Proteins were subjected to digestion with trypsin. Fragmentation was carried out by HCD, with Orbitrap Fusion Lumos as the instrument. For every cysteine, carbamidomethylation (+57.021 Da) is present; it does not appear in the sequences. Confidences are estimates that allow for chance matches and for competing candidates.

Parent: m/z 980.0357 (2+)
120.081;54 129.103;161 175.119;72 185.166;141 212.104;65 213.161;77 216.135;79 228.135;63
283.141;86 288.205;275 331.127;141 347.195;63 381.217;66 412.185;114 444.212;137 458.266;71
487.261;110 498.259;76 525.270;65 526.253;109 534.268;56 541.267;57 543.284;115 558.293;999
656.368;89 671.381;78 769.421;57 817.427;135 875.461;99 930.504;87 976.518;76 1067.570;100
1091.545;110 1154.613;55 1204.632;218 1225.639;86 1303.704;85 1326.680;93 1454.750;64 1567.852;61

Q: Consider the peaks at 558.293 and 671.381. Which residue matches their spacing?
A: They sit 113.088 apart, and that matches leucine or isoleucine (L/I) (residue mass 113.084).

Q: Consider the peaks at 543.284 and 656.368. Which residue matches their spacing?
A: The distance between the peaks is 113.084, which fits the residue mass of leucine or isoleucine (L/I), 113.084.

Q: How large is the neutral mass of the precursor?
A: Applying (m/z − 1.00728) × 2 yields 1958.057 Da.

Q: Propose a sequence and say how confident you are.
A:
- IVSENLVLDTGFIPNAEK (almost certain)

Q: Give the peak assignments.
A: 347.195 y3 +AEK, 558.293 y5 +PN, 671.381 y6 +I, 875.461 y8 +GF, 976.518 y9 +T, 1091.545 y10 +D, 1204.632 y11 +L, 1303.704 y12 +V, 213.161 b2 +IV, 543.284 b5 +SEN, 656.368 b6 +L, 129.103 y1-H2O, 444.212 y4-NH3, 541.267 y5-NH3, 525.270 b5-H2O, 526.253 b5-NH3, 1067.570 b10-NH3, 185.166 a2, 212.104 internal-PN, 228.135 internal-NL, 283.141 internal-PNA, 331.127 internal-SEN, 412.185 internal-PNAE, 120.081 imm F
Likely co-fragmented peptide: LSKEETVLATVQALQTASHLSQQADLR, charge 3, m/z 979.87; its peaks: 175.119 y1, 288.205 y2, 458.266 b4, 817.427 y7, 930.504 y8, 1225.639 y11, 1326.680 y12, 1454.750 y13